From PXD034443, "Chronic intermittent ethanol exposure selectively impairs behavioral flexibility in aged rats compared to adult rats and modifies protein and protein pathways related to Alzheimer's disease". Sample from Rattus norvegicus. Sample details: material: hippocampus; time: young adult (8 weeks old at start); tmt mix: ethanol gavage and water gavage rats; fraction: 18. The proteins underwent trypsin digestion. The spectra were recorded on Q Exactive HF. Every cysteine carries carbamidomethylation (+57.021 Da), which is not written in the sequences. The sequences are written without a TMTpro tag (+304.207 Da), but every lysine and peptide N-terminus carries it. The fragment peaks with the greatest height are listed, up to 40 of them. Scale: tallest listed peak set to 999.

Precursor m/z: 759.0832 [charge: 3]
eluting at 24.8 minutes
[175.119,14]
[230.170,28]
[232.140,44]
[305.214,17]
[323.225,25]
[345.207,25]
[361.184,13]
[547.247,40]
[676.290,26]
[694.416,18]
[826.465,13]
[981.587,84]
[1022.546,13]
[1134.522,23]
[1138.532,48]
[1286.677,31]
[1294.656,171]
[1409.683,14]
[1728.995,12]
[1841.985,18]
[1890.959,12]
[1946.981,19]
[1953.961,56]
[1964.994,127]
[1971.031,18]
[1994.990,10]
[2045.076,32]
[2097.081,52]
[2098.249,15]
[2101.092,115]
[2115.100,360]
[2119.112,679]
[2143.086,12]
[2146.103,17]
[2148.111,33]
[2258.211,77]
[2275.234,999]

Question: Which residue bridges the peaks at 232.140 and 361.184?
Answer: Measured gap 129.044 versus residue mass 129.043: a match to glutamate (E).

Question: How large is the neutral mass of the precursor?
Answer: 2274.228 Da, from (m/z − 1.00728) × 3.

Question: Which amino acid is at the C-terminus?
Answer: It is arginine (R).

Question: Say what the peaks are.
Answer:
175.119: y1
232.140: y2
361.184: y3
547.247: y5
676.290: y6
1294.656: y9
1409.683: y10
1841.985: y11
981.587: b3
1728.995: b7
1022.546: b10^2+
2275.234: parent
305.214: intact tag

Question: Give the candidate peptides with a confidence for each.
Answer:
* EKN(+0.98)GKEEGEEGR (firm)